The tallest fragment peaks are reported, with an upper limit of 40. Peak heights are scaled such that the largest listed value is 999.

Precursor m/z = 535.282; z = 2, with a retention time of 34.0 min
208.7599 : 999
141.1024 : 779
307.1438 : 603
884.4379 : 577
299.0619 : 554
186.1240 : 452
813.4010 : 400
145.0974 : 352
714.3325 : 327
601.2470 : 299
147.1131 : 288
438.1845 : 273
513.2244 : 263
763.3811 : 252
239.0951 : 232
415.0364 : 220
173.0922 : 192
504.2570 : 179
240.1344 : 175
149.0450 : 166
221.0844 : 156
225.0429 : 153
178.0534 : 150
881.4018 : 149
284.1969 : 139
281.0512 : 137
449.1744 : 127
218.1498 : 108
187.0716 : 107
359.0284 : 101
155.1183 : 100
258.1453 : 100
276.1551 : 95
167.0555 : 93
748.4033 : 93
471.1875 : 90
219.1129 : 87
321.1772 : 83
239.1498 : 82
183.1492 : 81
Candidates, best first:
- [+57.0215]-KAVLYMC[+57.0215]K, more likely than not
- K[+57.0215]AVLYMC[+57.0215]K, less likely
Localization is not certain.
Protein match: Prostaglandin-H2 D-isomerase (Ptgds, O09114)
Annotation, assuming the first: 147.11 (y1); 186.12 (b1); 239.15 (b2-H2O); 240.13 (b2-NH3); 284.20 (AVL internal); 307.14 (y2); 438.18 (y3); 601.25 (y4); 714.33 (y5); 813.40 (y6); 884.44 (y7)

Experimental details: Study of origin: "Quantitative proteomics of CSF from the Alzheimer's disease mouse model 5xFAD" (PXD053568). Species sampled: Mus musculus. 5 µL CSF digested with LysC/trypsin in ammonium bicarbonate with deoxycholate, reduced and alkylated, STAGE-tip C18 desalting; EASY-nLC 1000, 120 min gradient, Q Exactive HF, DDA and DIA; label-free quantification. Conditions of this sample: material: cerebrospinal fluid. Proteins were digested with trypsin. Data were collected with HCD fragmentation on Q Exactive HF.